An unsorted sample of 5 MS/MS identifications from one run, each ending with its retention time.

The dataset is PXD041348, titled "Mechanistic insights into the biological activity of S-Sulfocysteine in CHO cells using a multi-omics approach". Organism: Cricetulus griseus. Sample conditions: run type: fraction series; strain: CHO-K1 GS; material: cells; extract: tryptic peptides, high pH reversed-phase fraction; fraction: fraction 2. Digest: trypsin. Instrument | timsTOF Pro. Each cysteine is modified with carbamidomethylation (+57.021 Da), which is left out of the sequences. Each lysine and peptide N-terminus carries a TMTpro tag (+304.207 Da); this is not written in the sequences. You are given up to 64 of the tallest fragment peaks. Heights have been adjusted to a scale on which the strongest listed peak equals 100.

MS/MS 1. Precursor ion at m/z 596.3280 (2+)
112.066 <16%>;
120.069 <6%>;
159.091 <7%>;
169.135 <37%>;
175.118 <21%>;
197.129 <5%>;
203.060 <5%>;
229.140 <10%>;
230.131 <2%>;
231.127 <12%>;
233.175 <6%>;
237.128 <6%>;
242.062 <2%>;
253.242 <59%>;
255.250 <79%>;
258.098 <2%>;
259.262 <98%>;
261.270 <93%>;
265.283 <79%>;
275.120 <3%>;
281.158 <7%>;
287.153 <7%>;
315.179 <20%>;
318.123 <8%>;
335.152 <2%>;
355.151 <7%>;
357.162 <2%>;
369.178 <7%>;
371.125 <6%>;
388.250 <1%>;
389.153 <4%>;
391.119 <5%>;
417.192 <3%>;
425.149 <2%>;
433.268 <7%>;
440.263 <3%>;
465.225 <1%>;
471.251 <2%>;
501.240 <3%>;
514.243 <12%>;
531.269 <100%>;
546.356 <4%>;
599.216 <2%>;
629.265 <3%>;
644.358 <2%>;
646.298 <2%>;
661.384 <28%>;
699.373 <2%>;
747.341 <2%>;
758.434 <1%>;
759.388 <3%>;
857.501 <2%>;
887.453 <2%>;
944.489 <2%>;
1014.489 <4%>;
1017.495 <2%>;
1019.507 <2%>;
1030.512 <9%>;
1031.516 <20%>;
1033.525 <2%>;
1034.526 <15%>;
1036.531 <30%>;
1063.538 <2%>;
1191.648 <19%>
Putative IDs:
* QLDPVCR (confidence 99%)
Matched peaks:
112.066 <16%> [?];
120.069 <6%> [?];
159.091 <7%> [?];
169.135 <37%> [?];
175.118 <21%> [y1];
197.129 <5%> [?];
203.060 <5%> [?];
229.140 <10%> [?];
230.131 <2%> [?];
231.127 <12%> [?];
233.175 <6%> [?];
237.128 <6%> [?];
242.062 <2%> [?];
253.242 <59%> [?];
255.250 <79%> [?];
258.098 <2%> [?];
259.262 <98%> [?];
261.270 <93%> [?];
265.283 <79%> [?];
275.120 <3%> [?];
281.158 <7%> [?];
287.153 <7%> [?];
315.179 <20%> [?];
318.123 <8%> [y2-NH3];
335.152 <2%> [y2];
355.151 <7%> [?];
357.162 <2%> [?];
369.178 <7%> [?];
371.125 <6%> [?];
388.250 <1%> [?];
389.153 <4%> [?];
391.119 <5%> [?];
417.192 <3%> [y3-NH3];
425.149 <2%> [?];
433.268 <7%> [b1];
440.263 <3%> [?];
465.225 <1%> [?];
471.251 <2%> [?];
501.240 <3%> [?];
514.243 <12%> [y4-NH3];
531.269 <100%> [y4];
546.356 <4%> [b2];
599.216 <2%> [?];
629.265 <3%> [y5-NH3];
644.358 <2%> [b3-NH3];
646.298 <2%> [y5];
661.384 <28%> [b3];
699.373 <2%> [?];
747.341 <2%> [?];
758.434 <1%> [b4];
759.388 <3%> [y6];
857.501 <2%> [b5];
887.453 <2%> [?];
944.489 <2%> [?];
1014.489 <4%> [?];
1017.495 <2%> [?];
1019.507 <2%> [?];
1030.512 <9%> [?];
1031.516 <20%> [?];
1033.525 <2%> [?];
1034.526 <15%> [?];
1036.531 <30%> [?];
1063.538 <2%> [?];
1191.648 <19%> [prec]
Recorded at 62.8 min

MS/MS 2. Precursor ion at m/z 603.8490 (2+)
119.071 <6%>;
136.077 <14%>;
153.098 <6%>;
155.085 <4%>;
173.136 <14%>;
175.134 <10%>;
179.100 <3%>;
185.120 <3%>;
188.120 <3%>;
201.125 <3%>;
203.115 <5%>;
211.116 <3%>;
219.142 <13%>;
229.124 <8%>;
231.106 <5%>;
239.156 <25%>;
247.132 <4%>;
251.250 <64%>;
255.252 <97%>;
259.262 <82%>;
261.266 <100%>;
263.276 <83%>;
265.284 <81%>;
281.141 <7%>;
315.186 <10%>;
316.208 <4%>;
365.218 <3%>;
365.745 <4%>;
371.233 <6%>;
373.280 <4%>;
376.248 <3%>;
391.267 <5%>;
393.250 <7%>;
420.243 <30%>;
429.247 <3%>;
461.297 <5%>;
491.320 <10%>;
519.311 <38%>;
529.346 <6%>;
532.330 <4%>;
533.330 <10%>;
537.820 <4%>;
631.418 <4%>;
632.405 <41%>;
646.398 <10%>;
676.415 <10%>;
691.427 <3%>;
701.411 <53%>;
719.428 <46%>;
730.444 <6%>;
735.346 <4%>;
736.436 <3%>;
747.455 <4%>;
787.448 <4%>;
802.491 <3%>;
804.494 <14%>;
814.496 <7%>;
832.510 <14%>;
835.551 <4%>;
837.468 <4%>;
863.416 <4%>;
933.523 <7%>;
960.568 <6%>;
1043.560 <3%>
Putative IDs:
* DVLSLQLD (confidence 98%)
Matched peaks:
119.071 <6%> [?];
136.077 <14%> [?];
153.098 <6%> [?];
155.085 <4%> [?];
173.136 <14%> [?];
175.134 <10%> [?];
179.100 <3%> [?];
185.120 <3%> [?];
188.120 <3%> [?];
201.125 <3%> [?];
203.115 <5%> [?];
211.116 <3%> [?];
219.142 <13%> [?];
229.124 <8%> [?];
231.106 <5%> [?];
239.156 <25%> [?];
247.132 <4%> [y2];
251.250 <64%> [?];
255.252 <97%> [?];
259.262 <82%> [?];
261.266 <100%> [?];
263.276 <83%> [?];
265.284 <81%> [?];
281.141 <7%> [?];
315.186 <10%> [?];
316.208 <4%> [?];
365.218 <3%> [?];
365.745 <4%> [?];
371.233 <6%> [?];
373.280 <4%> [?];
376.248 <3%> [?];
391.267 <5%> [?];
393.250 <7%> [?];
420.243 <30%> [b1];
429.247 <3%> [?];
461.297 <5%> [?];
491.320 <10%> [a2];
519.311 <38%> [b2];
529.346 <6%> [?];
532.330 <4%> [?];
533.330 <10%> [?];
537.820 <4%> [?];
631.418 <4%> [?];
632.405 <41%> [b3];
646.398 <10%> [?];
676.415 <10%> [?];
691.427 <3%> [?];
701.411 <53%> [b4-H2O];
719.428 <46%> [b4];
730.444 <6%> [?];
735.346 <4%> [?];
736.436 <3%> [?];
747.455 <4%> [?];
787.448 <4%> [y7];
802.491 <3%> [?];
804.494 <14%> [?];
814.496 <7%> [b5-H2O];
832.510 <14%> [b5];
835.551 <4%> [?];
837.468 <4%> [?];
863.416 <4%> [?];
933.523 <7%> [?];
960.568 <6%> [b6];
1043.560 <3%> [?]
Recorded at 140.8 min

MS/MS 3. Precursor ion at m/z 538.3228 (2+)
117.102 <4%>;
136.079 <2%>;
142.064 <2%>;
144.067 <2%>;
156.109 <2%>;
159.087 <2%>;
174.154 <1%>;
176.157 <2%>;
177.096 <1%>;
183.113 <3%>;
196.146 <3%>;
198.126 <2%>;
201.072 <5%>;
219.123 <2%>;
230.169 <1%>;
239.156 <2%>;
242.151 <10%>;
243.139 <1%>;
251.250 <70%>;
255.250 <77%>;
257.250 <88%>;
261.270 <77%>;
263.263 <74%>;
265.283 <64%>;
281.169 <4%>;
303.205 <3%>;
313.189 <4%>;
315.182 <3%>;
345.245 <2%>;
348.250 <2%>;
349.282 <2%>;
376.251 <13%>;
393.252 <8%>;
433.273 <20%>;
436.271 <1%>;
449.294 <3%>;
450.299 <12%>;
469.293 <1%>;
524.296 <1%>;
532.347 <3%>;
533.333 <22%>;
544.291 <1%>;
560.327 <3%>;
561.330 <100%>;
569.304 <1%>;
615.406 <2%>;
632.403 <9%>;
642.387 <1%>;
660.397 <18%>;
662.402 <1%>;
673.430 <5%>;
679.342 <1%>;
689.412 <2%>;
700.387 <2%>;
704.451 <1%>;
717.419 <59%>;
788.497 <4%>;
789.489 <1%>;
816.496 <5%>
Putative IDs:
* AGQVGVQL (confidence 98%)
Matched peaks:
117.102 <4%> [?];
136.079 <2%> [?];
142.064 <2%> [?];
144.067 <2%> [?];
156.109 <2%> [?];
159.087 <2%> [?];
174.154 <1%> [?];
176.157 <2%> [?];
177.096 <1%> [?];
183.113 <3%> [?];
196.146 <3%> [?];
198.126 <2%> [?];
201.072 <5%> [?];
219.123 <2%> [?];
230.169 <1%> [?];
239.156 <2%> [?];
242.151 <10%> [y2-H2O];
243.139 <1%> [?];
251.250 <70%> [?];
255.250 <77%> [?];
257.250 <88%> [?];
261.270 <77%> [?];
263.263 <74%> [?];
265.283 <64%> [?];
281.169 <4%> [?];
303.205 <3%> [?];
313.189 <4%> [?];
315.182 <3%> [?];
345.245 <2%> [?];
348.250 <2%> [?];
349.282 <2%> [?];
376.251 <13%> [b1];
393.252 <8%> [?];
433.273 <20%> [b2];
436.271 <1%> [?];
449.294 <3%> [?];
450.299 <12%> [?];
469.293 <1%> [?];
524.296 <1%> [?];
532.347 <3%> [?];
533.333 <22%> [a3];
544.291 <1%> [?];
560.327 <3%> [?];
561.330 <100%> [b3];
569.304 <1%> [?];
615.406 <2%> [?];
632.403 <9%> [a4];
642.387 <1%> [b4-H2O];
660.397 <18%> [b4];
662.402 <1%> [?];
673.430 <5%> [?];
679.342 <1%> [?];
689.412 <2%> [?];
700.387 <2%> [?];
704.451 <1%> [?];
717.419 <59%> [b5];
788.497 <4%> [a6];
789.489 <1%> [?];
816.496 <5%> [b6]
Recorded at 98.4 min

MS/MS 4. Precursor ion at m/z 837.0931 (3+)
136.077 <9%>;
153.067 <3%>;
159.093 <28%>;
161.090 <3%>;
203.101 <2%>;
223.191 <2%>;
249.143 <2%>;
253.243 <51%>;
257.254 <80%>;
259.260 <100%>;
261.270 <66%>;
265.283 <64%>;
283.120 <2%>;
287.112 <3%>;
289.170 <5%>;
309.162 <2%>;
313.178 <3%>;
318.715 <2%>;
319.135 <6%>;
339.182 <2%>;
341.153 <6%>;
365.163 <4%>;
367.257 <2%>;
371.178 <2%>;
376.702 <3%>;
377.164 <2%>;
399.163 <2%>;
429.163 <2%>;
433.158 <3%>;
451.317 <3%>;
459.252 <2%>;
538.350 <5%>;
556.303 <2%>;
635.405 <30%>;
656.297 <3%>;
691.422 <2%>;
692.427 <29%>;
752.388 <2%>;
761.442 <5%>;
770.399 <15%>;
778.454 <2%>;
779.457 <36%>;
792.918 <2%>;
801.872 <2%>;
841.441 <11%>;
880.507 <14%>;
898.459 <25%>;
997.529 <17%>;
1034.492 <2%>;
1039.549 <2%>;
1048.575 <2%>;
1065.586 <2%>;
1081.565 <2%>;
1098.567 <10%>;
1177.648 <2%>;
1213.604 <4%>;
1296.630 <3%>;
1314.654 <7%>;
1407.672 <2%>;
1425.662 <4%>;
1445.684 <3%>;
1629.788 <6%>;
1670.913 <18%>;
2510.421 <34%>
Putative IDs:
* SYSQAGVTDTEWTSGPSK (confidence 99%)
Matched peaks:
136.077 <9%> [immonium Y];
153.067 <3%> [?];
159.093 <28%> [immonium W];
161.090 <3%> [?];
203.101 <2%> [?];
223.191 <2%> [?];
249.143 <2%> [?];
253.243 <51%> [?];
257.254 <80%> [?];
259.260 <100%> [?];
261.270 <66%> [?];
265.283 <64%> [?];
283.120 <2%> [?];
287.112 <3%> [?];
289.170 <5%> [?];
309.162 <2%> [?];
313.178 <3%> [?];
318.715 <2%> [?];
319.135 <6%> [?];
339.182 <2%> [?];
341.153 <6%> [?];
365.163 <4%> [?];
367.257 <2%> [?];
371.178 <2%> [?];
376.702 <3%> [?];
377.164 <2%> [?];
399.163 <2%> [?];
429.163 <2%> [?];
433.158 <3%> [?];
451.317 <3%> [y1];
459.252 <2%> [?];
538.350 <5%> [y2];
556.303 <2%> [?];
635.405 <30%> [y3];
656.297 <3%> [?];
691.422 <2%> [?];
692.427 <29%> [y4];
752.388 <2%> [b4-H2O];
761.442 <5%> [y5-H2O];
770.399 <15%> [b4];
778.454 <2%> [?];
779.457 <36%> [y5];
792.918 <2%> [?];
801.872 <2%> [?];
841.441 <11%> [b5];
880.507 <14%> [y6];
898.459 <25%> [b6];
997.529 <17%> [b7];
1034.492 <2%> [?];
1039.549 <2%> [?];
1048.575 <2%> [y7-H2O];
1065.586 <2%> [?];
1081.565 <2%> [b8-NH3];
1098.567 <10%> [b8];
1177.648 <2%> [?];
1213.604 <4%> [b9];
1296.630 <3%> [b10-H2O];
1314.654 <7%> [b10];
1407.672 <2%> [?];
1425.662 <4%> [b11-H2O];
1445.684 <3%> [?];
1629.788 <6%> [b12];
1670.913 <18%> [?];
2510.421 <34%> [?]
Recorded at 96.8 min

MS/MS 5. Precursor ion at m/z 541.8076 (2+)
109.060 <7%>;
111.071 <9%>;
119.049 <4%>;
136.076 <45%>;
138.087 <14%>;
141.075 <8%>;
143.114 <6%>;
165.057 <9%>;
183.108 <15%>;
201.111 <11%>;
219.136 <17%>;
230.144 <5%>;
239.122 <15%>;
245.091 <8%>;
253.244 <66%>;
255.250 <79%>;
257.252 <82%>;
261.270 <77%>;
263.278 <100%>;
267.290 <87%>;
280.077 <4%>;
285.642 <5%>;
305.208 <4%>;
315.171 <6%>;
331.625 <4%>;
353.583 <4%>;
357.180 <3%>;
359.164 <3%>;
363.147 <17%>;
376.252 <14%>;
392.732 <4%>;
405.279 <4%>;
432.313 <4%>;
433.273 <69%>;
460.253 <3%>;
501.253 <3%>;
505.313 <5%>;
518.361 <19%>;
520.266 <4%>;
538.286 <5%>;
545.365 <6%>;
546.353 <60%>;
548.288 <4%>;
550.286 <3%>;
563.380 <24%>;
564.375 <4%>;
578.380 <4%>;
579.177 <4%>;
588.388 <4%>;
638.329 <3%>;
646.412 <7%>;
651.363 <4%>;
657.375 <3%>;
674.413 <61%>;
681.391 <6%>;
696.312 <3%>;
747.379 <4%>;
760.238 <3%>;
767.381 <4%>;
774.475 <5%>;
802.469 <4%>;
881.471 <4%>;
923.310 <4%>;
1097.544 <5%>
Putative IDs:
* AGIQQVY (confidence 90%)
Matched peaks:
109.060 <7%> [?];
111.071 <9%> [?];
119.049 <4%> [?];
136.076 <45%> [immonium Y];
138.087 <14%> [?];
141.075 <8%> [?];
143.114 <6%> [?];
165.057 <9%> [?];
183.108 <15%> [?];
201.111 <11%> [?];
219.136 <17%> [?];
230.144 <5%> [?];
239.122 <15%> [?];
245.091 <8%> [?];
253.244 <66%> [?];
255.250 <79%> [?];
257.252 <82%> [?];
261.270 <77%> [?];
263.278 <100%> [?];
267.290 <87%> [?];
280.077 <4%> [?];
285.642 <5%> [?];
305.208 <4%> [?];
315.171 <6%> [?];
331.625 <4%> [?];
353.583 <4%> [?];
357.180 <3%> [?];
359.164 <3%> [?];
363.147 <17%> [?];
376.252 <14%> [b1];
392.732 <4%> [?];
405.279 <4%> [a2];
432.313 <4%> [?];
433.273 <69%> [b2];
460.253 <3%> [?];
501.253 <3%> [?];
505.313 <5%> [?];
518.361 <19%> [a3];
520.266 <4%> [?];
538.286 <5%> [?];
545.365 <6%> [?];
546.353 <60%> [b3];
548.288 <4%> [?];
550.286 <3%> [?];
563.380 <24%> [?];
564.375 <4%> [?];
578.380 <4%> [?];
579.177 <4%> [?];
588.388 <4%> [?];
638.329 <3%> [?];
646.412 <7%> [?];
651.363 <4%> [?];
657.375 <3%> [?];
674.413 <61%> [b4];
681.391 <6%> [?];
696.312 <3%> [?];
747.379 <4%> [?];
760.238 <3%> [?];
767.381 <4%> [?];
774.475 <5%> [a5];
802.469 <4%> [b5];
881.471 <4%> [?];
923.310 <4%> [?];
1097.544 <5%> [?]
Recorded at 87.8 min